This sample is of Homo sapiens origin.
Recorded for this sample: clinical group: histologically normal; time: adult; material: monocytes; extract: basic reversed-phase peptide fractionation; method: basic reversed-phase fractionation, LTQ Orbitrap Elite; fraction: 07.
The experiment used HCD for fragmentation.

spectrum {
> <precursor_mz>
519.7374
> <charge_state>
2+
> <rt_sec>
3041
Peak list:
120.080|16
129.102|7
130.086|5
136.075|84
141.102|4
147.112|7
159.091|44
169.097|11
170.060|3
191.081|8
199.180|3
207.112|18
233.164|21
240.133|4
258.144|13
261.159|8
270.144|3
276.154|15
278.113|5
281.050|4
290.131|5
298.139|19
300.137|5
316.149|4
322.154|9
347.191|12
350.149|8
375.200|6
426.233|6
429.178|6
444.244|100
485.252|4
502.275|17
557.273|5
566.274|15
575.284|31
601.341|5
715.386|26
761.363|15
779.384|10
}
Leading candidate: [Carbamyl]-AYWMPAEK 99%
Elemental formula: C48H67N11O13S
Calculated mass: 1037.4641 Da
Error: -3.7 ppm
Source protein: Phospholipase B-like 1 (PLBD1, Q6P4A8)
Location: 45-52
Labelled peaks:
129.102: y1-H2O
130.086: y1-NH3
136.075: imm(Y)
141.102: internal PA-CO
147.112: y1
159.091: imm(W)
169.097: internal PA
258.144: y2-H2O
276.154: y2
278.113: b2
298.139: internal PAE
300.137: internal MPA
322.154: internal YW-CO
347.191: y3
350.149: internal YW
426.233: y4-H2O
429.178: internal MPAE
444.244: y4
557.273: y5-H2O
575.284: y5
761.363: y6